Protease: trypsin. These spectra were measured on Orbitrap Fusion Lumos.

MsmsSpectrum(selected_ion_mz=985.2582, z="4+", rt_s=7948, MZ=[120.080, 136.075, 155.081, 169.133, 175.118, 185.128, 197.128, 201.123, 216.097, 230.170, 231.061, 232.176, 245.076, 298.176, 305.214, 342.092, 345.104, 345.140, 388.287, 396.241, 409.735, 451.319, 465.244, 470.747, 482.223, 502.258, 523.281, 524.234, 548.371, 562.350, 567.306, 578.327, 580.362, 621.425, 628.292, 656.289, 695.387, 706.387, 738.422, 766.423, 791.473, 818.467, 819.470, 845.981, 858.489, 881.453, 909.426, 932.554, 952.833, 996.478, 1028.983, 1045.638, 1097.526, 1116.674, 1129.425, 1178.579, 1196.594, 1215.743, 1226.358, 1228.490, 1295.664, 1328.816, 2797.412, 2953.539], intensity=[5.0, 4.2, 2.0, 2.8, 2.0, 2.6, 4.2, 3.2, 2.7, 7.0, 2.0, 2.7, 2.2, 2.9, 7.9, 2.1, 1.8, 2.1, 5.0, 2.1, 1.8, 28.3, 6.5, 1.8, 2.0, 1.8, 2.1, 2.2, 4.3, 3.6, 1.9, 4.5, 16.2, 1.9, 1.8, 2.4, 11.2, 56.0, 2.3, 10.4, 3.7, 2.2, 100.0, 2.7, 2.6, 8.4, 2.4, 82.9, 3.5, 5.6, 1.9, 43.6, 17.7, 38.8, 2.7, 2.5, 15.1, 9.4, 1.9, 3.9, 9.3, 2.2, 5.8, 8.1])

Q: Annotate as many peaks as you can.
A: int(PV-CO) at 169.133; int(LA) at 185.128; int(PV) at 197.128; int(LS) at 201.123; int(TN) at 216.097; int(DD) at 231.061; int(ED) at 245.076; int(LSP) at 298.176; tag ion at 305.214; int(DDN) at 345.104; int(TNE) at 345.140; y1+ at 451.319; b1+ at 465.244; y2-H2O+ at 562.350; b2+ at 578.327; y2+ at 580.362; int(PVTNED) at 656.289; y3+ at 695.387; b3+ at 706.387; y4+ at 766.423; a4+ at 791.473; b4+ at 819.470; y5+ at 881.453; b5+ at 932.554; y6+ at 996.478; b6+ at 1045.638; y7+ at 1097.526; b7+ at 1116.674; y8-H2O+ at 1178.579; y8+ at 1196.594; b8+ at 1215.743; y9+ at 1295.664; b9+ at 1328.816

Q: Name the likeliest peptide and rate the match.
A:
- (+304.21)-C(+57.02)LQLILAVLSPVTNEDEDDNVVVTDDADEK(+304.21) | secure, 99%

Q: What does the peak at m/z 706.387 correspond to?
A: For m/z 706.387, the assignment is b3+: the first 3 residues (CLQ), charge 1+.

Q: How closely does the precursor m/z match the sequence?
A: The calculated m/z comes out at 985.2576, for an error of +0.7 ppm.

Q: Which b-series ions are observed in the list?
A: b1, b2, b3, b4, b5, b6, b7, b8 and b9.